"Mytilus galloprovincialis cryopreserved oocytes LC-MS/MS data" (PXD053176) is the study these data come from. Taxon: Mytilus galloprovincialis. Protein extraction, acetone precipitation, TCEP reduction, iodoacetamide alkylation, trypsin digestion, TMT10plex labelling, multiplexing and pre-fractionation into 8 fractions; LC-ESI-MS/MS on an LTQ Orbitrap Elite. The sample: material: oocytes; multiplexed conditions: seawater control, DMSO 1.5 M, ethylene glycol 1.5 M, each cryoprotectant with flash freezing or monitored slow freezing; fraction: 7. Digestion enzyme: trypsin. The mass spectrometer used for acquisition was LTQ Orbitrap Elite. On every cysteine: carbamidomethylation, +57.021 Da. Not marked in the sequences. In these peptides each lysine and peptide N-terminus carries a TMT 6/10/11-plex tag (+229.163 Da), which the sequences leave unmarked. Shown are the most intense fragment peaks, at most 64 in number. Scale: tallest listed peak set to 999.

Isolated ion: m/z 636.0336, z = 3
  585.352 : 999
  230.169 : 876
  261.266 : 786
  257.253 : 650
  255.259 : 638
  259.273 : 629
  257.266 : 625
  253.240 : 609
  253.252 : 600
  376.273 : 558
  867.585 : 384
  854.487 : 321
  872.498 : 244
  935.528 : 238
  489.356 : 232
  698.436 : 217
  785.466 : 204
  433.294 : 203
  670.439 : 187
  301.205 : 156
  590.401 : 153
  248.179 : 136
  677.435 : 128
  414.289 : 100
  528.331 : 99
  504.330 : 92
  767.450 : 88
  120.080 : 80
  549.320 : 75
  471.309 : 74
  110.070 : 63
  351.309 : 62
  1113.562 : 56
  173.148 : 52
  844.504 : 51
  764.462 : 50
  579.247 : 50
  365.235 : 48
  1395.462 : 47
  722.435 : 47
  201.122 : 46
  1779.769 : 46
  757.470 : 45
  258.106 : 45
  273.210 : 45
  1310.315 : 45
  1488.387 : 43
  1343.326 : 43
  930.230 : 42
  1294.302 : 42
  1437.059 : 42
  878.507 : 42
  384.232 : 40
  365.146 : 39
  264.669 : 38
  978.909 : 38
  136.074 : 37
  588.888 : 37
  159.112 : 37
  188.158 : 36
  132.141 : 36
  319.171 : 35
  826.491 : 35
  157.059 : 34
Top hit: AIGGGLSSVGGGSSTIK
Conf.: 99%
Mods: only the fixed ones
Elemental formula: C76[13C]8H146N20[15N]2O27
Calculated monoisotopic mass: 1905.0937 Da
Precursor error: -7.7 ppm
Matched intensity: 43%
Bonds covered: 15 of 16
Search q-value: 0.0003
Protein: Keratin, type II cytoskeletal 6A (KRT6A, P02538)
Protein positions: 534-550
Interpreted peaks: 585.352 b5 | 230.169 whole tag | 376.273 y1 | 854.487 b8-H2O | 872.498 b8 | 935.528 y8 | 489.356 y2 | 698.436 b6 | 785.466 b7 | 670.439 a6 | 301.205 b1 | 590.401 y3 | 677.435 y4 | 414.289 b2 | 528.331 b4 | 767.450 b7-H2O | 471.309 b3 | 844.504 a8 | 764.462 y5 | 757.470 a7 | 273.210 a1 | 878.507 y7